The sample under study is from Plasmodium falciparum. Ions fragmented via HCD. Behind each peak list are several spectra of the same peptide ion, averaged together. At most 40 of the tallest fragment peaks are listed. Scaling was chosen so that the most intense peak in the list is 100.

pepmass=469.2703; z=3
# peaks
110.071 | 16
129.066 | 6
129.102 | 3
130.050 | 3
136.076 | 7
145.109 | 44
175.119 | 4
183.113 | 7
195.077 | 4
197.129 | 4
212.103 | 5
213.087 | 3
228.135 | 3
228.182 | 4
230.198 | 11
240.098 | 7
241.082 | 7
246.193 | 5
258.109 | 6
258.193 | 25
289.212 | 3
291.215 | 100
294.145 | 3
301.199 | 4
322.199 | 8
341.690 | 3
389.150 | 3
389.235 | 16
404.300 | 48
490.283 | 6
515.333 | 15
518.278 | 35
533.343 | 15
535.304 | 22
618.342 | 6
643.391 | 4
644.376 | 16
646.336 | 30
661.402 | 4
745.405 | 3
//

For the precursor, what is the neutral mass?
Applying (m/z − 1.00728) × 3 yields 1404.789 Da.

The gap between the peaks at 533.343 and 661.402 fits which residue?
Between the peaks lies a gap of 128.059, matching glutamine (Q), for which the residue mass is 128.059.

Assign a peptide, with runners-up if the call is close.
  (itraq4)-IMEQVQELK(itraq4) | confident, 99%

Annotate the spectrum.
y1 = 291.215 | y2 = 404.300 | y3 = 533.343 | y4 = 661.402 | b1 = 258.193 | b2 = 389.235 | b3 = 518.278 | b4 = 646.336 | b5 = 745.405 | y3-H2O = 515.333 | y4-H2O = 643.391 | y4-NH3 = 644.376 | y4-H2O++ = 322.199 | a1 = 230.198 | a3 = 490.283 | a4 = 618.342 | internal-QV = 228.135 | internal-EQ-H2O = 240.098 | internal-EQ = 258.109 | internal-MEQ = 389.150 | cleaved tag = 145.109

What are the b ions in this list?
b1, b2, b3, b4 and b5.